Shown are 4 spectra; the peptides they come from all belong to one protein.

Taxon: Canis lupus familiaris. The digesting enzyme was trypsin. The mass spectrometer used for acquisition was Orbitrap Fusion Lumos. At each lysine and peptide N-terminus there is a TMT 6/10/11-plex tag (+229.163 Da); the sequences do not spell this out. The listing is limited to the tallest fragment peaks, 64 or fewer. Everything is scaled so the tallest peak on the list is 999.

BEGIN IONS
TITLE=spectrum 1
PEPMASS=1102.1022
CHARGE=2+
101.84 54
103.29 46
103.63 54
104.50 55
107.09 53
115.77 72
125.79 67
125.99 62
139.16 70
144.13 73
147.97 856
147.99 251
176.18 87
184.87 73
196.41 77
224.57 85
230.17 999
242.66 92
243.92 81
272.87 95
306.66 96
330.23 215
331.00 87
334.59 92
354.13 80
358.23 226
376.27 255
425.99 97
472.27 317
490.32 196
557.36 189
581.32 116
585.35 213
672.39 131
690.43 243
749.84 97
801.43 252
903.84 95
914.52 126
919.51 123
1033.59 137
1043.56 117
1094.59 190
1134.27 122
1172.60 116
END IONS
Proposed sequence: QNLSEIEQLNDSLNK [very high]
Fragment assignments: 230.17 -> intact tag | 472.27 -> b2+ | 376.27 -> y1+ | 801.43 -> b5+ | 690.43 -> y4+ | 358.23 -> b1+ | 330.23 -> a1+ | 585.35 -> b3+ | 490.32 -> y2+ | 557.36 -> a3+ | 672.39 -> b4+ | 914.52 -> b6+ | 919.51 -> y6+ | 1043.56 -> b7+

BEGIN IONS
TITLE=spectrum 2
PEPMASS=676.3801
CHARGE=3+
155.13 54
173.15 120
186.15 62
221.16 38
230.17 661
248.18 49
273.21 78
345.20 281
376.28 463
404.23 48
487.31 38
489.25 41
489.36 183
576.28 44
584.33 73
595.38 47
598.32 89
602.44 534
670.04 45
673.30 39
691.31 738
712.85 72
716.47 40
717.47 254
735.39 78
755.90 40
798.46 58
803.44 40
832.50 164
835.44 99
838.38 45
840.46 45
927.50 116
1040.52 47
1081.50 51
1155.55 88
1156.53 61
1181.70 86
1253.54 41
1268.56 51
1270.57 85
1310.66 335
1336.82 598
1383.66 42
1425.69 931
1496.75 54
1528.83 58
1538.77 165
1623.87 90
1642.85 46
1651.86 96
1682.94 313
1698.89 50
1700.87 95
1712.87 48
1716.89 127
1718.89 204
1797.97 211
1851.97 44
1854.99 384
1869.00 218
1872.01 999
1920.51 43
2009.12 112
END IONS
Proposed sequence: DSGSDFKDDLLK [very high]
Fragment assignments: 1425.69 -> b9+ | 691.31 -> b5+ | 230.17 -> intact tag | 1336.82 -> y7+ | 602.44 -> y3+ | 376.28 -> y1+ | 1310.66 -> b8+ | 1682.94 -> y11+ | 345.20 -> b1+ | 717.47 -> y4+ | 489.36 -> y2+ | 1538.77 -> b10+ | 832.50 -> y5+ | 1651.86 -> b11+ | 1623.87 -> a11+ | 598.32 -> b7++ | 735.39 -> internal DFKD | 798.46 -> y10++ | 404.23 -> a2+ | 595.38 -> y6++ | 838.38 -> b6+ | 576.28 -> b4+ | 489.25 -> b3+ | 673.30 -> b5-H2O+

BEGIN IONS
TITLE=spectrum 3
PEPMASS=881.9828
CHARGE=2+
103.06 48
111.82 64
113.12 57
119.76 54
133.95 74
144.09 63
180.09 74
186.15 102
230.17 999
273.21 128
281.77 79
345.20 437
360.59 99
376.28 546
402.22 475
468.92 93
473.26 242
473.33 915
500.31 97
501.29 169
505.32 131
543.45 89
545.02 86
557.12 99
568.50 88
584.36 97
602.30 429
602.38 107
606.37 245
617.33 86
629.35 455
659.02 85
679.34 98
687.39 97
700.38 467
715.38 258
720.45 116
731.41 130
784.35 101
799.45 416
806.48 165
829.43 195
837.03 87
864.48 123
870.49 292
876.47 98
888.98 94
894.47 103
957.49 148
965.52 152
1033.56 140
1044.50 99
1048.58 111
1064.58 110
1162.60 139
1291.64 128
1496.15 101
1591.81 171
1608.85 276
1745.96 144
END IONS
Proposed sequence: DQELNQSLTEK [very high]
Fragment assignments: 230.17 -> intact tag | 376.28 -> y1+ | 345.20 -> b1+ | 602.30 -> b3+ | 715.38 -> b4+ | 606.37 -> y3+ | 473.26 -> b2+ | 829.43 -> b5+ | 806.48 -> y5+ | 957.49 -> b6+ | 505.32 -> y2+ | 1048.58 -> y7+ | 687.39 -> a4+

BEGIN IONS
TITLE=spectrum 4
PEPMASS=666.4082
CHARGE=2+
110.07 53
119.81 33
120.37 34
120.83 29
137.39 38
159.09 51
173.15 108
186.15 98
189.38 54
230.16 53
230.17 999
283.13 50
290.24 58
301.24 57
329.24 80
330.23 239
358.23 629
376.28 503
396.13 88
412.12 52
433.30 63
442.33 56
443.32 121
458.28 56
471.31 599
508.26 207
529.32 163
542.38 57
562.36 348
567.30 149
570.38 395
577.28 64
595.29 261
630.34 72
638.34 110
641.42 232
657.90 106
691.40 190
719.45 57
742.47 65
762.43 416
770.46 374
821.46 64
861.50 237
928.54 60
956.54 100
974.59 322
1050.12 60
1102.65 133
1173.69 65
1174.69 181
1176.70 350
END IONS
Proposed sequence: QLVAEWK [very high]
Fragment assignments: 230.17 -> intact tag | 358.23 -> b1+ | 471.31 -> b2+ | 376.28 -> y1+ | 762.43 -> y4+ | 570.38 -> b3+ | 770.46 -> b5+ | 562.36 -> y2+ | 974.59 -> y6+ | 330.23 -> a1+ | 861.50 -> y5+ | 641.42 -> b4+ | 691.40 -> y3+ | 443.32 -> a2+ | 657.90 -> parent-NH3++ | 956.54 -> b6+ | 742.47 -> a5+ | 928.54 -> a6+ | 542.38 -> a3+ | 159.09 -> imm. W

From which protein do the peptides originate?
Ataxin 3 (TRIP11, A0A8C0SU42).